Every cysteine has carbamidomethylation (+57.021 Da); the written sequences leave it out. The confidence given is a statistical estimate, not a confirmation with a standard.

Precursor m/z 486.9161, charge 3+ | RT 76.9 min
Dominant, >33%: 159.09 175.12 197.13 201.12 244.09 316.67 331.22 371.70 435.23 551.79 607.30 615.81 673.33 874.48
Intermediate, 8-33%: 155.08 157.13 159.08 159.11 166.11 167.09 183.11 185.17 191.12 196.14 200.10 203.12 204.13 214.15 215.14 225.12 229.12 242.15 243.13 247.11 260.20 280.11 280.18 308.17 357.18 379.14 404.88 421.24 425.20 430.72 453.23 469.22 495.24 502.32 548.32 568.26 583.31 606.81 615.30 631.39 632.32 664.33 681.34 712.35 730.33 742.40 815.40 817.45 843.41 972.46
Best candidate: LDQIELDWDRR, 99%
Calculated monoisotopic mass: 1457.7263 Da | Bond coverage: 8 of 10 | Species: Cupriavidus metallidurans | Measured neutral mass: 1457.726 Da
Identified fragments:
159.09: Imm-W
166.11: y2 2+
175.12: y1
201.12: a2
214.15: QI-CO internal
215.14: IE-CO internal
225.12: IE-H2O internal
229.12: b2
242.15: QI internal
243.13: IE internal
244.09: DQ internal
316.67: y4 2+
331.22: y2
357.18: b3
430.72: y6 2+
453.23: b4-NH3
495.24: y7 2+
551.79: y8 2+
606.81: y9-H2O 2+
607.30: y9-NH3 2+
615.30: y4-NH3
615.81: y9 2+
632.32: y4
664.33: y10-H2O 2+
673.33: y10 2+
730.33: y5-NH3
843.41: y6-NH3
972.46: y7-NH3

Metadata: The biological material was derived from Cupriavidus metallidurans CH34. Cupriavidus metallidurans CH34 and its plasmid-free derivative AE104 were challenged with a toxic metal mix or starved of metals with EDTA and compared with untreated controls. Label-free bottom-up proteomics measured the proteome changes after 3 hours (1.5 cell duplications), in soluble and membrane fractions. Recorded for this sample: medium: Tris-buffered mineral salt medium with sodium gluconate. Enzymatic digestion was performed using trypsin. Run on Orbitrap Exploris 480, fragmented with HCD.